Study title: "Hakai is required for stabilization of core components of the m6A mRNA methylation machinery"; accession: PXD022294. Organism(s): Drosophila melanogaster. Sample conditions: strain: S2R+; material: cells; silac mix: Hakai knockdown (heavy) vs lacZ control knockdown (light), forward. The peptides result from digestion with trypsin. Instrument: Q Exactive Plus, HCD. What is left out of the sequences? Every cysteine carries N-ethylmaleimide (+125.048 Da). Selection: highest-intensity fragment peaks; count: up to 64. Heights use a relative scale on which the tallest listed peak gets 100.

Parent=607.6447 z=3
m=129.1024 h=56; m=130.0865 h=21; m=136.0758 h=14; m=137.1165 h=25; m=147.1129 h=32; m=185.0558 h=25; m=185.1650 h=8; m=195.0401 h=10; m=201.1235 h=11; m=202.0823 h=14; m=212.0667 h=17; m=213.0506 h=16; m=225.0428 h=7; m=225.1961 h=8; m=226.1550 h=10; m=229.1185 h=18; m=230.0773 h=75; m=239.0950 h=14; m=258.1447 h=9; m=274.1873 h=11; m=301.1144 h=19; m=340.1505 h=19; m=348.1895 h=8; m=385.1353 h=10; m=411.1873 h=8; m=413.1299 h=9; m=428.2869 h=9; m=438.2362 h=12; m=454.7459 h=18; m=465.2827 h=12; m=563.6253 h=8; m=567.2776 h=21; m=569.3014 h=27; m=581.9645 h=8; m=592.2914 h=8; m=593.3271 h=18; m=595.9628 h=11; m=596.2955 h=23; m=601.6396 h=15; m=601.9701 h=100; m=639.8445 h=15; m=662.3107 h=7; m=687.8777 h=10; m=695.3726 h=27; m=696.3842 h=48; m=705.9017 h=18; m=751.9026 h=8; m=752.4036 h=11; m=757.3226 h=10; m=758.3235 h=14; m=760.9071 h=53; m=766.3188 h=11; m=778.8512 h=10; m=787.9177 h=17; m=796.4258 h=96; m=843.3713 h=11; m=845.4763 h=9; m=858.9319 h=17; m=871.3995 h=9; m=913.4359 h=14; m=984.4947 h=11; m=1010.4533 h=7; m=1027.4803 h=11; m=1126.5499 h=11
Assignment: DNAEIRVDNVKEYQK, 0.99
Precursor error: +3.2 ppm; Share of listed intensity explained: 67%; Bond coverage: 11 of 14; Source protein: T-complex protein 1 subunit eta (CCT7, Q9VHL2); Species: Drosophila melanogaster; Residues the ladder does not order: R6-D8, Y13-Q14
Ion assignments: 147.1129 y1 | 438.2362 y3 | 567.2776 y4 | 695.3726 y5 | 348.1895 y5++ | 454.7459 y7++ | 639.8445 y10++ | 696.3842 y11++ | 760.9071 y12++ | 796.4258 y13++ | 569.3014 y14+++ | 230.0773 b2 | 301.1144 b3 | 913.4359 b8 | 1027.4803 b9 | 1126.5499 b10 | 129.1024 y1-H2O | 130.0865 y1-NH3 | 258.1447 y2-NH3 | 687.8777 y11-NH3++ | 751.9026 y12-H2O++ | 787.9177 y13-NH3++ | 212.0667 b2-H2O | 213.0506 b2-NH3 | 413.1299 b4-NH3 | 1010.4533 b9-NH3 | 202.0823 a2 | 601.6396 parent-H2O+++ | 601.9701 parent-NH3+++ | 136.0758 imm(Y) | 752.4036 y12-H2O++ 13C